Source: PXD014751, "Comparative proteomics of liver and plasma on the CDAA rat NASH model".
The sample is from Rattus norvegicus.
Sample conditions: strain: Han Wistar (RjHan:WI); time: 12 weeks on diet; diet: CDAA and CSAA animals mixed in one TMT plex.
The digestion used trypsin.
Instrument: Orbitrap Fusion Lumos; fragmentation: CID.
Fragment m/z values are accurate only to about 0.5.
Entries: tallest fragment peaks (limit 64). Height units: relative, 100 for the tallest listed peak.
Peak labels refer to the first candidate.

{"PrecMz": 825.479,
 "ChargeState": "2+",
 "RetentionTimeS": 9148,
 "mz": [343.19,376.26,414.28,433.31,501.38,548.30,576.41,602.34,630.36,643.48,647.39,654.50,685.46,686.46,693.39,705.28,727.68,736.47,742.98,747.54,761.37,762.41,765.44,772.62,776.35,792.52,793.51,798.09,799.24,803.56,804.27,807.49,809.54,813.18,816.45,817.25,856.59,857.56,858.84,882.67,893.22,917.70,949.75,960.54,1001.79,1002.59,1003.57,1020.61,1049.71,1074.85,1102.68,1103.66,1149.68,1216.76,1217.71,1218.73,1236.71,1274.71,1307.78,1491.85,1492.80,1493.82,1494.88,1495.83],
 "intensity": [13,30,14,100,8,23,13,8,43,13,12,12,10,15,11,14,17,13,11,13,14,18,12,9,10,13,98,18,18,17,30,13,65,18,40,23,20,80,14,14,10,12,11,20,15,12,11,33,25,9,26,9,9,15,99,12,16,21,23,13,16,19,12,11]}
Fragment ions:
343.19	b1
376.26	y1
414.28	b2
433.31	y2
501.38	b3
548.30	y3
602.34	a4
630.36	b4
647.39	y4
654.50	y10²⁺
765.44	a5
793.51	b5
816.45	prec-H2O²⁺
857.56	y6
1020.61	y7
1102.68	b8
1103.66	b8 M+1
1149.68	y8
1217.71	b9
1218.73	b9 M+1
1236.71	y9
1274.71	b10
1307.78	y10
Peptide call: (tmt)-LASEYPLVDGK(tmt) - firm, 99%
Mods: a TMT 6/10/11-plex tag on the N-terminus and a TMT 6/10/11-plex tag on K11
Molecular formula: C70[13C]8H126N14[15N]2O22
Monoisotopic mass: 1648.9442 Da
Share of listed intensity explained: 53%
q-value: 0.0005
Protein: Hydroxymethylglutaryl-CoA synthase, mitochondrial (Hmgcs2, P22791)
Measured neutral mass: 1648.943 Da
Peptide ends: one end was not made by the enzyme